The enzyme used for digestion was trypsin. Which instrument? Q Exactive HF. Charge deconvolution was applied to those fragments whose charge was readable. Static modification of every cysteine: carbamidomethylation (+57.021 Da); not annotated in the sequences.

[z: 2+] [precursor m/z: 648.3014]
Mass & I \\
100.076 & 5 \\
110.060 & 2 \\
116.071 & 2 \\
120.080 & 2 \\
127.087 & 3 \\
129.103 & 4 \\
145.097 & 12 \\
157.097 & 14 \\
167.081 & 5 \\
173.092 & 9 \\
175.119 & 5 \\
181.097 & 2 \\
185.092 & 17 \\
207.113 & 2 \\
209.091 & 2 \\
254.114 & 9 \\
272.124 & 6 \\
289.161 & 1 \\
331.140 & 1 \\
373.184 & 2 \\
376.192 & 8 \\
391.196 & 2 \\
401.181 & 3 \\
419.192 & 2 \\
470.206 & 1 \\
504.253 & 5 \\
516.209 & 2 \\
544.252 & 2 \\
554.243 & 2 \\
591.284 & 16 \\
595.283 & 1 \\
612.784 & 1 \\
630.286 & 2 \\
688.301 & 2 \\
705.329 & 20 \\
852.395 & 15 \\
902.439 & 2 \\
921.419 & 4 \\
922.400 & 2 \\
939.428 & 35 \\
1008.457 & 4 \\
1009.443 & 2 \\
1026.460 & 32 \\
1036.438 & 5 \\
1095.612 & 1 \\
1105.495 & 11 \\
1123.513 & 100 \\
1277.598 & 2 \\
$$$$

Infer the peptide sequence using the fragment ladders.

With a charge of 2+, the precursor at m/z 648.3014 amounts to 1294.588 Da as a neutral molecule.

y ladder (C-terminus first), start = water + proton (19.018):
y1 175.119: +156.101 = R
y2 289.161: +114.042 = N
y3 376.192: +87.031 = S
y4 504.253: +128.061 = Q
y? 852.395: +348.142 = an unassigned stretch
y? 939.428: +87.033 = S
y? 1026.460: +87.032 = S
y? 1123.513: +97.053 = P
Remainder from the last y ion to MH+: 172.08 = possibly A + T

b ions read from the N-terminal end; the starting point is a proton (1.007):
b2 173.092: +172.085 = possibly A + T
b? 591.284: +418.192 = an unassigned stretch
b? 705.329: +114.045 = N

Across the two ladders, b 591.284 to the complement of y 852.395: 147.08 = F
Across the two ladders, b 705.329 to the complement of y 504.253: 87.02 = S

So far the sequence reads [gap 172.085]PSSFNSQSNR, with masses in place of the unread parts.

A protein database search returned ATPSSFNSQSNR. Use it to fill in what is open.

172.085 = AT (calculated 172.085)
The peptide's calculated mass is 1294.590 Da.

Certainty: 99%
Fragment ions: F immonium at 120.080, a2 at 145.097, internal PS-CO at 157.097, internal PS-H2O at 167.081, b2 at 173.092, y1 at 175.119, internal PS at 185.092, internal PSS-H2O at 254.114, internal PSS at 272.124, y2 at 289.161, y3 at 376.192, internal PSSF at 419.192, y4 at 504.253, b6 at 591.284, y11++ at 612.784, b7-NH3 at 688.301, b7 at 705.329, y7 at 852.395, y8-H2O at 921.419, y8-NH3 at 922.400, y8 at 939.428, y9-H2O at 1008.457, y9-NH3 at 1009.443, y9 at 1026.460, y10-H2O at 1105.495, y10 at 1123.513